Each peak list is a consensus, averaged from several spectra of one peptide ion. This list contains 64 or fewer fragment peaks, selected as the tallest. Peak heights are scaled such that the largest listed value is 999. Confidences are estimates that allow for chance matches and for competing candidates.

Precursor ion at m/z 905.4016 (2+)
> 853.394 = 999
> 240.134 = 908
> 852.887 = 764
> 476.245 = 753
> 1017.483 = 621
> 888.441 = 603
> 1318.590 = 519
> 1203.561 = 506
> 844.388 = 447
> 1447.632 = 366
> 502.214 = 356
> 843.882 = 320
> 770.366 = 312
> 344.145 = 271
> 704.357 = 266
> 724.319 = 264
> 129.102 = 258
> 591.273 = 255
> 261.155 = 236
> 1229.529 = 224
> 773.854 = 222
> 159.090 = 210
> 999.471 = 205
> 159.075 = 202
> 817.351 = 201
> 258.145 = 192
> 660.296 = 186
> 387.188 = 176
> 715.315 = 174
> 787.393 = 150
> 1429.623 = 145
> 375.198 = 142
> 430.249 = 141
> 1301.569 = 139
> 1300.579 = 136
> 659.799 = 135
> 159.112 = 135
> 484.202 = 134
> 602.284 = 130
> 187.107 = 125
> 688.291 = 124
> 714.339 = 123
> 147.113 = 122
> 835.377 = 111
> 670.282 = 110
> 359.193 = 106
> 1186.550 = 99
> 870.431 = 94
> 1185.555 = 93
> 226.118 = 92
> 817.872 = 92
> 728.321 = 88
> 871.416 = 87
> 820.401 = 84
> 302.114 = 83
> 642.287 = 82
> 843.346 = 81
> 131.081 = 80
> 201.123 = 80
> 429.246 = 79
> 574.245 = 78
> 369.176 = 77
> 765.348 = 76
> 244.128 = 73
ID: ASVEDWETM[Carbamidomethyl]IDTNNK, 0.85; or ASVEDWE[Carbamidomethyl]TMIDTNNK, 0.15
Molecular formula: C75H116N20O30S
Monoisotopic mass: 1808.7887 Da
Protein's organism: Escherichia coli
Residues the ladder does not order: A1-S2, E7-M9
Assignments, assuming the first:
147.113,y1 +K
261.155,y2 +N
375.198,y3 +N
476.245,y4 +T
591.273,y5 +D
704.357,y6 +I
159.075,b2 +AS
258.145,b3 +V
387.188,b4 +E
502.214,b5 +D
688.291,b6 +W
129.102,y1-H2O
244.128,y2-NH3
574.245,y5-NH3
240.134,b3-H2O
369.176,b4-H2O
484.202,b5-H2O
670.282,b6-H2O
131.081,a2
359.193,a4
660.296,a6
344.145,int. VED
159.090,imm W

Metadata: Sample organism: Escherichia coli. The peptide ions were fragmented by HCD.